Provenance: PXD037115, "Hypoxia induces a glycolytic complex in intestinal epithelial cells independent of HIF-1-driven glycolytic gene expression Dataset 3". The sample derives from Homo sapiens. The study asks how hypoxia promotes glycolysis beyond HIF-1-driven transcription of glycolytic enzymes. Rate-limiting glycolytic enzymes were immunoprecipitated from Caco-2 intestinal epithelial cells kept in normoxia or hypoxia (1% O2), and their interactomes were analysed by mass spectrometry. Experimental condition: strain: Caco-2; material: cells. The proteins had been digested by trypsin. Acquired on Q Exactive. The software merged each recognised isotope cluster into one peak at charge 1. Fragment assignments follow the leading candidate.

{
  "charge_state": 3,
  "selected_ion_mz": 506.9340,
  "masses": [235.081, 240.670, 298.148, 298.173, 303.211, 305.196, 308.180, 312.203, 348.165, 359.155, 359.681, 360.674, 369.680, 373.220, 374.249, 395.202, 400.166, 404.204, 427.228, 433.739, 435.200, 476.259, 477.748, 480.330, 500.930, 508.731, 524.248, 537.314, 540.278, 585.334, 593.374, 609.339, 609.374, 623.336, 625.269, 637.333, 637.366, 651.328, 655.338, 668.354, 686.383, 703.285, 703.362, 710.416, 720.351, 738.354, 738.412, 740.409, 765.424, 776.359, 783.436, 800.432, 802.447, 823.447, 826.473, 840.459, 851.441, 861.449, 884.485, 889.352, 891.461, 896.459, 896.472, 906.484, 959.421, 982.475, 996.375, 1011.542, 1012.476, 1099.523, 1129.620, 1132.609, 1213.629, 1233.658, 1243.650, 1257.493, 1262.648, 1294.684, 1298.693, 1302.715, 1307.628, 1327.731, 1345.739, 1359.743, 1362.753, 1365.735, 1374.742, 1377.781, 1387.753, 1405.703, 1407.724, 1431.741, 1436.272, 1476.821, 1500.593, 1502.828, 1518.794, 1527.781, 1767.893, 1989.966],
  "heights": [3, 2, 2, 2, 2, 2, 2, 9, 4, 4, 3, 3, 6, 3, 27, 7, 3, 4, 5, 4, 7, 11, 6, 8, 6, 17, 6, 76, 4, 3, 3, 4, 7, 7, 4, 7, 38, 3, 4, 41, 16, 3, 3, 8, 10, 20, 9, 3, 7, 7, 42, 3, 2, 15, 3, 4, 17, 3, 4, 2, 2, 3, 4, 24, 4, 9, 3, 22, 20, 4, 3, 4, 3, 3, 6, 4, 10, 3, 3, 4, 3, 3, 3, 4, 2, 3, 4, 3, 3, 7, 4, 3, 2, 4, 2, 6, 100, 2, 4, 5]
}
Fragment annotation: 303.211 = y2 +KR | 374.249 = y3 +A | 537.314 = y4 +Y | 668.354 = y5 +M | 896.472 = y7 +DL | 1405.703 = y11 | 703.362 = y11++ | 348.165 = b3 +LD[-18.0106]H | 476.259 = b4 +K | 623.336 = b5 +F | 738.354 = b6 +D | 369.680 = b6++ | 851.441 = b7 +L | 982.475 = b8 +M | 651.328 = y5-NH3 | 720.351 = b6-H2O | 360.674 = b6-H2O++ | 823.447 = a7 | 500.930 = precursor-H2O+++ | 1518.794 = precursor
Peptide candidates:
1. LD[-18.0106]HKFDLMYAKR 0.85
Formula: C70H107N19O17S | Calculated mass: 1517.7813 Da | Precursor error: -0.7 ppm | Share of listed intensity explained: 44%